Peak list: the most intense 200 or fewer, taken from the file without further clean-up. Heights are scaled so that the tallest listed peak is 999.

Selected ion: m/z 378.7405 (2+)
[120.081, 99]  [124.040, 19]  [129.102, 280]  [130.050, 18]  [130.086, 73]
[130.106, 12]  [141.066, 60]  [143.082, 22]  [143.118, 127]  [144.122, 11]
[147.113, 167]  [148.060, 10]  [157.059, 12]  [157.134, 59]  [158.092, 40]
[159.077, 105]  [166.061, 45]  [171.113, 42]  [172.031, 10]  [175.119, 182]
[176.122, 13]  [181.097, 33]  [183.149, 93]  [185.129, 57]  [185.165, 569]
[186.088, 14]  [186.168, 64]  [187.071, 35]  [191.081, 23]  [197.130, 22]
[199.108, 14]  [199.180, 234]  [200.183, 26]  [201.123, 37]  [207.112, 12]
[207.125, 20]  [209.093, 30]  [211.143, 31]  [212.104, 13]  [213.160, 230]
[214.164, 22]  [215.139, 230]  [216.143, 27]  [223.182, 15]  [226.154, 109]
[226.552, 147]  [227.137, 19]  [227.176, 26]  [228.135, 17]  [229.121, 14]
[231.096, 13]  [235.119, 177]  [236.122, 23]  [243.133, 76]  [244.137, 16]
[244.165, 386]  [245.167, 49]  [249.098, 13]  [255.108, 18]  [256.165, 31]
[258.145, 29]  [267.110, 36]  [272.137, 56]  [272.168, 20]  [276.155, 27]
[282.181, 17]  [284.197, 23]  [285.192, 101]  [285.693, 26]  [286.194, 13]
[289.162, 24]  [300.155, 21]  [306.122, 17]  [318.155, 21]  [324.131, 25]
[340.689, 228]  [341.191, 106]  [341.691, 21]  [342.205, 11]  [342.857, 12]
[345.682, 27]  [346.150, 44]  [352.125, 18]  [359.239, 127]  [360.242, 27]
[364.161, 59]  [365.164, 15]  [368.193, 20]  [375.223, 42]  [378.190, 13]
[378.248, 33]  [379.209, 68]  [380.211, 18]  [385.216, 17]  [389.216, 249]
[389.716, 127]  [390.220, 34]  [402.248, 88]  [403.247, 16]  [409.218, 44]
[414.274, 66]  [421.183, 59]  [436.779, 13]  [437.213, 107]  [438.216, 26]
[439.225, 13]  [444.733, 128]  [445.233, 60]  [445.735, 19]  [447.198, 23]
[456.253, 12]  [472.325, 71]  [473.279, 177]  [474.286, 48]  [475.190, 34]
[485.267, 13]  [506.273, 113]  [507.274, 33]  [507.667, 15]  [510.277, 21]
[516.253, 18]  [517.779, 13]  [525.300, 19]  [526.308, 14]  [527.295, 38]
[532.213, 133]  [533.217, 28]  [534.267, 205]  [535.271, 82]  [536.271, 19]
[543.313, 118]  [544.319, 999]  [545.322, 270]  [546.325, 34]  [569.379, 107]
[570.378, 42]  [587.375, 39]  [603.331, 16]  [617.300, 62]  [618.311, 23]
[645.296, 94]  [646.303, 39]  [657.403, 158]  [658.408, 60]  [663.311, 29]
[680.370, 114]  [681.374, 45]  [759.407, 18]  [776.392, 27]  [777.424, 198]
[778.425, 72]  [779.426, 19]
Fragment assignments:
m/z 544.319: y5
m/z 185.165: a2
m/z 545.322: y5 isotope
m/z 213.160: b2
m/z 175.119: y1
m/z 473.279: y4
m/z 657.403: y6
m/z 402.248: y3
m/z 186.168: a2 isotope
m/z 658.408: y6 isotope
m/z 272.137: y2-NH3
m/z 474.286: y4 isotope
m/z 158.092: y1-NH3
m/z 527.295: y5-NH3
m/z 546.325: y5 2nd isotope
m/z 256.165: int LAA
m/z 289.162: y2
m/z 284.197: b3
m/z 214.164: b2 isotope
m/z 385.216: y3-NH3
m/z 403.247: y3 isotope
m/z 176.122: y1 isotope
m/z 456.253: y4-NH3
Best candidate: VLAALNR (0.75); alternatively VIAALNR (0.25)
Likely also present: IIEPHEGLPK (3+, m/z 378.22): y1 147.113, b2 227.176, y2 244.165, y4 414.274, y5 543.313, y6 680.370, b7 776.392, y7 777.424

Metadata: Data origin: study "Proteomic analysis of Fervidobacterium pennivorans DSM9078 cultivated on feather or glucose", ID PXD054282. Species of origin: Fervidobacterium pennivorans DSM 9078. Experimental condition: strain: DSM 9078; genome: CP003260. Proteins were subjected to digestion with trypsin. Instrument: Orbitrap Exploris 480.